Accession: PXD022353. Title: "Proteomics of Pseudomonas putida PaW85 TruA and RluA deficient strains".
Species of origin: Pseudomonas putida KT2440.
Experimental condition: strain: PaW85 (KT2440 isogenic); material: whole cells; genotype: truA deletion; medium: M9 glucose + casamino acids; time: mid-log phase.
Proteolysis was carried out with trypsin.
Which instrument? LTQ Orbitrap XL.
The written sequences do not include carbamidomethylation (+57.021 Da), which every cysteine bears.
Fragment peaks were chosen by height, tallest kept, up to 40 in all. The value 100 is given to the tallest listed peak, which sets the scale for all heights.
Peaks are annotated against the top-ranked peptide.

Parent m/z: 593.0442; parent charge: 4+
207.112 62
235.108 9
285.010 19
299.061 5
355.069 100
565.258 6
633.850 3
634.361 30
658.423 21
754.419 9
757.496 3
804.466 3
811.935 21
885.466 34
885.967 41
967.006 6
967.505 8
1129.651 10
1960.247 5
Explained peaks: 658.42 (y5), 757.50 (y6), 1129.65 (y9), 633.85 (y10++), 754.42 (y12++), 811.94 (y13++), 885.47 (y14++), 967.01 (y15++), 235.11 (b2), 207.11 (a2), 885.97 (y14++ isotope), 967.51 (y15++ isotope)
Likeliest peptide: YASDYFDQLHDWAVELIKR (99%)
PTMs: none
Calculated mass: 2368.1488 Da
Precursor error: -0.5 ppm
Explained intensity: 58%
Cleavages seen: 9 of 18
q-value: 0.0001
Taxon: Pseudomonas putida